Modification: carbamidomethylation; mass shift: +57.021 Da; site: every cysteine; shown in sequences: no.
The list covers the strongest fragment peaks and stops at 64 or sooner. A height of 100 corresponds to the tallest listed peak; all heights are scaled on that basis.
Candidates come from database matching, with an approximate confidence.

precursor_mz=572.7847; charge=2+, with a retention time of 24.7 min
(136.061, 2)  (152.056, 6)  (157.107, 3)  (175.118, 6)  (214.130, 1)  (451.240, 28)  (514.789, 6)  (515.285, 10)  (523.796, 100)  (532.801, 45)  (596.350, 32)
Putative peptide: RGPGT(ph)PGPVAR - 80%
Ions assigned:
(136.061, 2) [?]  (152.056, 6) [?]  (157.107, 3) [y1-H2O+]  (175.118, 6) [y1+]  (214.130, 1) [b2+]  (451.240, 28) [b5-H3PO4+]  (514.789, 6) [?]  (515.285, 10) [?]  (523.796, 100) [p-H3PO4++]  (532.801, 45) [?]  (596.350, 32) [y6+]

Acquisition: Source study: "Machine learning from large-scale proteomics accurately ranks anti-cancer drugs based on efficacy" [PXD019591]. Origin (species): Homo sapiens. Sample details: material: cancer cell line. enzyme=trypsin. Spectrometer: Q Exactive Plus.